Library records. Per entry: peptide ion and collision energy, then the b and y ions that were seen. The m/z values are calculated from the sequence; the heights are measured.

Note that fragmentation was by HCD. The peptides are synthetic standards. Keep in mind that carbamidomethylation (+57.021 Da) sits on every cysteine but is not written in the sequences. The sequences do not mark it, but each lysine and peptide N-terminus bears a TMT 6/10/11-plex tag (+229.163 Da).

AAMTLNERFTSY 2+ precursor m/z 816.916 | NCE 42
182.081, 23 [y1]
269.113, 23 [y2]
301.207, 67 [b1]
372.244, 67 [b2]
503.285, 68 [b3]
604.333, 100 [b4]
673.330, 24 [y5]
717.417, 44 [b5]
726.379, 3 [b11 2+]
802.373, 6 [y6]
831.460, 36 [b6]
916.416, 6 [y7]
960.502, 23 [b7]
1029.500, 10 [y8]
1130.548, 9 [y9]
1261.588, 9 [y10]
1332.625, 10 [y11]

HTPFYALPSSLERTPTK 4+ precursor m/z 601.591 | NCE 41
184.118, 1 [b1 2+]
234.642, 4 [b2 2+]
283.168, 2 [b3 2+]
287.692, 1 [y3 2+]
356.703, 43 [b4 2+]
367.229, 24 [b1]
376.276, 36 [y1]
416.266, 9 [y5 2+]
438.234, 15 [b5 2+]
448.928, 1 [y10 3+]
468.277, 46 [b2]
473.753, 5 [b6 2+]
477.323, 4 [y2]
480.787, 3 [y6 2+]
537.329, 5 [y7 2+]
565.330, 2 [b3]
574.376, 26 [y3]
580.845, 16 [y8 2+]
624.361, 40 [y9 2+]
672.888, 100 [y10 2+]
675.424, 13 [y4]
712.398, 44 [b4]
729.430, 10 [y11 2+]
764.948, 6 [y12 2+]
846.480, 3 [y13 2+]
875.461, 13 [b5]
946.498, 12 [b6]
960.568, 1 [y6]
1059.583, 2 [b7]
1344.768, 2 [y10]

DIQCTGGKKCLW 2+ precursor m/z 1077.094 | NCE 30
345.197, 47 [b1]
458.281, 19 [b2]
586.340, 19 [b3]
653.889, 13 [y7 2+]
704.413, 10 [y8 2+]
746.370, 17 [b4]
784.428, 8 [y9 2+]
838.492, 29 [b9 2+]
847.418, 16 [b5]
848.457, 20 [y10 2+]
904.999, 100 [y11 2+]
918.507, 38 [b10 2+]
975.049, 93 [b11 2+]
1249.749, 11 [y6]
1306.771, 18 [y7]
1407.818, 9 [y8]
1567.849, 14 [y9]